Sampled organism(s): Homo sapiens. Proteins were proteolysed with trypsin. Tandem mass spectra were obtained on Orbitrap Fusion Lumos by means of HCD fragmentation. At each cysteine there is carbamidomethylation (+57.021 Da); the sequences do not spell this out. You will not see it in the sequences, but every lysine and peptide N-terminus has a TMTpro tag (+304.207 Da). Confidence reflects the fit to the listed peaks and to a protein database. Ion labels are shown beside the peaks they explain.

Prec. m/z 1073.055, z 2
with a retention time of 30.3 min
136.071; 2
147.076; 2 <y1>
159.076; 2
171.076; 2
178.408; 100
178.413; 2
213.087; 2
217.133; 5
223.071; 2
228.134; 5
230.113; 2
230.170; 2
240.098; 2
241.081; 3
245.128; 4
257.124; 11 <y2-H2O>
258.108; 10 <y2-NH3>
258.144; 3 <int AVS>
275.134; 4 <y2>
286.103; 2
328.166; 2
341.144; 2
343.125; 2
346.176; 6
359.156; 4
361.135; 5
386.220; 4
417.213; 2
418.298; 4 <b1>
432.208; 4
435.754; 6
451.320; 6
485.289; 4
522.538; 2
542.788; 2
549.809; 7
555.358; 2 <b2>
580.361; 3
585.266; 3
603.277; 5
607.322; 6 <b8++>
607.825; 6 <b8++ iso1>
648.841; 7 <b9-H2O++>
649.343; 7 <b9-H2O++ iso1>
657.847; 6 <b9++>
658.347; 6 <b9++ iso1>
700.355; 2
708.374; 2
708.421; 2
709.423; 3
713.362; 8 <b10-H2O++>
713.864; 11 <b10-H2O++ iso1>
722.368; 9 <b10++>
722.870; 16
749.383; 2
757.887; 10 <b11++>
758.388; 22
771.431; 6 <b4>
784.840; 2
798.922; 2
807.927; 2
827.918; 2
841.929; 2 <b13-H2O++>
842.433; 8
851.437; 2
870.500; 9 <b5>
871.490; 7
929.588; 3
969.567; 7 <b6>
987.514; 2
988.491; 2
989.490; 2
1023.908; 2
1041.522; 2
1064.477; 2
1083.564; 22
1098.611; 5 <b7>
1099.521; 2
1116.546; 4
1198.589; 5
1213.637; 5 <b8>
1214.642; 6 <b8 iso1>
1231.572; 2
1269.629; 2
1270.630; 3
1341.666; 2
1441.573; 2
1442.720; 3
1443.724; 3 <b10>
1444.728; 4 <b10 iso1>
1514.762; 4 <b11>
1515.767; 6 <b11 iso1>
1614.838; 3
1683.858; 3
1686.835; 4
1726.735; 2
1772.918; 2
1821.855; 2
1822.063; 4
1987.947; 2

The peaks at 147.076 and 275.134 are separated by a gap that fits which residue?
gap=128.058; residue=glutamine (Q); residue mass=128.059

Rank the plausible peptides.
IHSEVVEDTEAVSAVQQ (confidence 99%)

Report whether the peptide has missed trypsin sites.
Count: 0.